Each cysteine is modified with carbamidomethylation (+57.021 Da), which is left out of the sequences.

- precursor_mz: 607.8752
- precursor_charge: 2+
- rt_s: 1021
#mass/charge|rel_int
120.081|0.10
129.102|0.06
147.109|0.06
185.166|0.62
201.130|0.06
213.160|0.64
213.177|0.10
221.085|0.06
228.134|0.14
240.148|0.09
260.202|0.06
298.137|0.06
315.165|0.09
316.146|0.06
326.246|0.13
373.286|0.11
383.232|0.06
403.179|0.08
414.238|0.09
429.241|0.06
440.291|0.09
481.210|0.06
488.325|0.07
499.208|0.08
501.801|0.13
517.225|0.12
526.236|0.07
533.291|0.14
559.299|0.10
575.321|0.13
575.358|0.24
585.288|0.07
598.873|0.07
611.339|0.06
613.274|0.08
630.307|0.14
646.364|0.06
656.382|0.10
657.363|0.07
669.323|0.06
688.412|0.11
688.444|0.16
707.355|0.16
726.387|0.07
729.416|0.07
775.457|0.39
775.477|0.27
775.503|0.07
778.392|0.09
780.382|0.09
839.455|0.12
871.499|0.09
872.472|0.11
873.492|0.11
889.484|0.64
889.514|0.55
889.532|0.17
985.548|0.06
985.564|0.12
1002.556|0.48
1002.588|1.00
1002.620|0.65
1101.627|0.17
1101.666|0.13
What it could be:
* IVINSISDLIK (99%)
Mods: none; Elemental formula: C55H99N13O17; Intensity explained: 45%; Bond coverage: 7 of 10; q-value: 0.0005; Order not shown by the fragments: I6-D8, I10-K11
Assigned peaks:
mz,ion
129.102,y1-H2O
185.166,a2
213.160,b2
228.134,IN internal
260.202,y2
326.246,b3
373.286,y3
414.238,VINS internal
440.291,b4
501.801,y9(2+)
598.873,prec-H2O(2+)
688.412,y6
775.457,y7
871.499,y8-H2O
872.472,y8-NH3
889.484,y8
985.564,y9-NH3
1002.588,y9
1101.666,y10

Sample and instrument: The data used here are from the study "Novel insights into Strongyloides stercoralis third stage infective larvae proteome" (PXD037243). Sample source (organism): Strongyloides stercoralis. Experimental condition: material: infective third-stage larvae (iL3); time: 3 days agar plate culture; extract: RapiGest SF in TEAB lysate, tryptic digest. Digestion enzyme: trypsin. Instrument of acquisition: TripleTOF 5600.